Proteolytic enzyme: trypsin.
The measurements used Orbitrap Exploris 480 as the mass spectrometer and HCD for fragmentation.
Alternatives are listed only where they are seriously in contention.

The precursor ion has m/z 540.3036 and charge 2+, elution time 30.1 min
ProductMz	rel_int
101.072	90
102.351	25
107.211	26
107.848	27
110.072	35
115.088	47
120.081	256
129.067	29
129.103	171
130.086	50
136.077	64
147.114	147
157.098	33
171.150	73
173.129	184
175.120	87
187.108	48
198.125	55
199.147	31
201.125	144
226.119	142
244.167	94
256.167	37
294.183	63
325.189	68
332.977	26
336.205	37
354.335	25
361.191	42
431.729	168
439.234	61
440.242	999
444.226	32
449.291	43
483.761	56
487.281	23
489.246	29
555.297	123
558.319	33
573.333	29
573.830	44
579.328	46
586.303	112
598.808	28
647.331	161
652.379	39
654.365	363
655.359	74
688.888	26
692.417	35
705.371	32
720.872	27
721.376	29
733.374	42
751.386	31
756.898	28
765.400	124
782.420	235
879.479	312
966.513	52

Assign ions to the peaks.
147.114 y1 +K
294.183 y2 +F
555.297 y4 +NF
654.365 y5 +V
782.420 y6 +Q
879.479 y7 +P
440.242 y7²⁺
966.513 y8 +S
483.761 y8²⁺
201.125 b2 +LS
129.103 y1-H2O
130.086 y1-NH3
765.400 y6-NH3
431.729 y7-NH3²⁺
173.129 a2
198.125 PQ-CO internal
226.119 PQ internal
325.189 PQV internal
361.191 VNF internal
439.234 PQVN internal
489.246 QVNF internal
586.303 PQVNF internal
733.374 PQVNFF internal
101.072 Imm-Q
120.081 Imm-F

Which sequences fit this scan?
LSPQVNFFK (prob. 0.99)

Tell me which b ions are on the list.
b2.

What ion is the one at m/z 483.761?
You are looking at y8²⁺ at m/z 483.761, which corresponds to the last 8 residues (SPQVNFFK), charge 2+.

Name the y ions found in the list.
y1, y2, y4, y5, y6, y7 and y8.